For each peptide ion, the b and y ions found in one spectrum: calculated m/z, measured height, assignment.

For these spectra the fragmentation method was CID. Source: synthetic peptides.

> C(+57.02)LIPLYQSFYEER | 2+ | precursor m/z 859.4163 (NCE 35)
274.122 9 (b2)
304.162 1 (y2)
387.206 34 (b3)
433.204 1 (y3)
479.717 1 (y7++)
484.259 1 (b4)
561.249 1 (y8++)
596.267 3 (y4)
597.343 3 (b5)
617.791 1 (y9++)
666.317 29 (y10++)
722.859 7 (y11++)
743.336 3 (y5)
760.406 5 (b6)
779.401 1 (y12++)
830.368 8 (y6)
888.465 3 (b7)
958.427 8 (y7)
975.497 1 (b8)
1121.490 9 (y8)
1122.565 6 (b9)
1234.574 2 (y9)
1285.629 2 (b10)
1331.627 100 (y10)
1414.671 1 (b11)
1444.711 5 (y11)
1543.714 1 (b12)
1557.795 1 (y12)

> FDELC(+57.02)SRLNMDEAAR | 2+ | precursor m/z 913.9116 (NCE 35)
263.103 1 (b2)
317.193 4 (y3)
392.145 1 (b3)
446.236 20 (y4)
460.219 1 (y8++)
505.229 1 (b4)
511.242 1 (b8++)
538.269 1 (y9++)
561.263 2 (y5)
568.264 1 (b9++)
581.785 2 (y10++)
661.801 1 (y11++)
665.260 1 (b5)
691.297 1 (b11++)
692.303 2 (y6)
718.343 19 (y12++)
752.292 1 (b6)
782.864 100 (y13++)
791.337 1 (b13++)
806.346 6 (y7)
840.377 3 (y14++)
908.393 1 (b7)
919.430 4 (y8)
1021.477 1 (b8)
1075.531 1 (y9)
1135.520 3 (b9)
1162.563 1 (y10)
1266.561 2 (b10)
1322.594 1 (y11)
1381.588 27 (b11)
1510.630 5 (b12)
1564.721 1 (y13)
1581.667 1 (b13)
1652.704 4 (b14)

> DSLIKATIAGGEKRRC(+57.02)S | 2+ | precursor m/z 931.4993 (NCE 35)
266.081 1 (y2)
316.150 1 (b3)
422.182 4 (y3)
429.234 2 (b4)
457.271 1 (b9++)
475.235 1 (y8++)
514.293 1 (b11++)
557.329 2 (b5)
567.296 1 (y10++)
578.283 2 (y4)
628.366 6 (b6)
653.338 2 (y12++)
706.378 10 (y5)
717.386 4 (y13++)
720.912 3 (b14++)
729.414 4 (b7)
773.928 5 (y14++)
798.963 6 (b15++)
830.470 12 (y15++)
835.420 4 (y6)
842.498 8 (b8)
873.986 100 (y16++)
878.978 39 (b16++)
892.442 8 (y7)
913.535 43 (b9)
949.463 2 (y8)
970.557 1 (b10)
1020.500 3 (y9)
1027.578 1 (b11)
1133.584 2 (y10)
1156.621 4 (b12)
1234.632 2 (y11)
1284.716 2 (b13)
1305.669 3 (y12)
1433.764 1 (y13)
1440.817 2 (b14)
1546.848 1 (y14)
1596.918 1 (b15)

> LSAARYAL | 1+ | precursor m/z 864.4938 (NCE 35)
272.160 2 (b3)
343.198 4 (b4)
366.202 1 (y3)
499.299 50 (b5)
522.303 6 (y4)
593.341 5 (y5)
662.362 15 (b6)
664.378 7 (y6)
733.399 38 (b7)
751.410 100 (y7)